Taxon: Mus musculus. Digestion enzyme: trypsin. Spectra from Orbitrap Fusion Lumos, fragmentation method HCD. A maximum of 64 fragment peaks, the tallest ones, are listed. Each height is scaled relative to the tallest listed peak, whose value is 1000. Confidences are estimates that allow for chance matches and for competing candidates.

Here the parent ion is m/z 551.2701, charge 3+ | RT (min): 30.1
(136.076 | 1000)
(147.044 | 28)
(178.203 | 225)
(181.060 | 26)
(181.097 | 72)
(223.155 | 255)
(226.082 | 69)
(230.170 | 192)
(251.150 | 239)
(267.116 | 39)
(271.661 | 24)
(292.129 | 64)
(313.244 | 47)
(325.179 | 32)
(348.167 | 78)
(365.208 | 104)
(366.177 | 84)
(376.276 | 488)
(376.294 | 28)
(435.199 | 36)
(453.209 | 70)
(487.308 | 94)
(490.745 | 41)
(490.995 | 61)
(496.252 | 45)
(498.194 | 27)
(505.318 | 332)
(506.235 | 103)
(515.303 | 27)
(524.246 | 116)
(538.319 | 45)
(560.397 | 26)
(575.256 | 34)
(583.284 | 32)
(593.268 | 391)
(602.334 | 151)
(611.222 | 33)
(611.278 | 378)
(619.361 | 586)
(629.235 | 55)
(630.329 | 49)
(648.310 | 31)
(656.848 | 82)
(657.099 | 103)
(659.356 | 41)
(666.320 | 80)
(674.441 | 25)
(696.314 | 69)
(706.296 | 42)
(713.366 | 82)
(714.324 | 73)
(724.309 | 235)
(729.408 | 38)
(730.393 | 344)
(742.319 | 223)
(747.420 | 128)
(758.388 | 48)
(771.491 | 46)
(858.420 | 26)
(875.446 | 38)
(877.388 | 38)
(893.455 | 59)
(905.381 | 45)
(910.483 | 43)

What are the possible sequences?
* HIDSASMYQNEK[+229.1629], 99%

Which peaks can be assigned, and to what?
mz,ion
136.076,Imm-Y
223.155,a2
230.170,tag ion
251.150,b2
292.129,internal YQ
348.167,b3-H2O
365.208,y4-H2O 2+
366.177,b3
376.276,y1
435.199,b4-H2O
453.209,b4
487.308,y2-H2O
496.252,a5
505.318,y2
506.235,b5-H2O
524.246,b5
583.284,a6
593.268,b6-H2O
602.334,y3-NH3
611.278,b6
619.361,y3
714.324,a7
724.309,b7-H2O
729.408,y4-H2O
730.393,y4-NH3
742.319,b7
747.420,y4
877.388,a8
893.455,y5-NH3
905.381,b8
910.483,y5